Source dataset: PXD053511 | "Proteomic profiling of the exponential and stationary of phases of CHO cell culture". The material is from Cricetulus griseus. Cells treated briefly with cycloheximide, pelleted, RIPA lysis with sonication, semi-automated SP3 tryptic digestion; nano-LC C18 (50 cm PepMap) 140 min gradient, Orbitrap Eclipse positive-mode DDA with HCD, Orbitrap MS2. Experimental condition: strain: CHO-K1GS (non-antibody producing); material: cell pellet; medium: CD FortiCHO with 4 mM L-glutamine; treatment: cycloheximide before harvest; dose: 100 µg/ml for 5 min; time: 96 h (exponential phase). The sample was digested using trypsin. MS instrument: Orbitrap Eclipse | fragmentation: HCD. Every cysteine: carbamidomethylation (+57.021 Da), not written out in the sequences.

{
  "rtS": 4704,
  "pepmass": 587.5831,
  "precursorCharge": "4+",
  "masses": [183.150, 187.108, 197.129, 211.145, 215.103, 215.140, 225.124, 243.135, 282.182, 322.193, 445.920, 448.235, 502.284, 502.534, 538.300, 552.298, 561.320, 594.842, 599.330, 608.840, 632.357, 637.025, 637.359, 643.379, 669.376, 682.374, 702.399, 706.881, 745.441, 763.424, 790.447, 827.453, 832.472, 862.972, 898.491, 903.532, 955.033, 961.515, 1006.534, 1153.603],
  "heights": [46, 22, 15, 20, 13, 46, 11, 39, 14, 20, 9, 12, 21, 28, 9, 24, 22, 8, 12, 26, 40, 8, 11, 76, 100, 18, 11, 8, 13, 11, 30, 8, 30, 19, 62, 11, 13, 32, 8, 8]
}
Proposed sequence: ELVPIAAQLDKEHLFPTAQVK
How sure: firm
PTMs: none; Explained intensity: 69%; Stretches of unproven order: E1-L2, D10-H13, P16-K21
Ions assigned:
183.150: internal PI-CO
197.129: internal VP
211.145: internal PI
215.140: a2
225.124: b2-H2O
243.135: b2
282.182: internal PIA
322.193: y6^2
502.284: y18^4
502.534: y18^4 isotope
599.330: y16^3
637.025: y17^3
637.359: y17^3 isotope
643.379: y6
669.376: y18^3
702.399: y19^3
706.881: y12^2
763.424: y13^2
790.447: y7
827.453: y14^2
862.972: y15^2
898.491: y16^2
903.532: y8
955.033: y17^2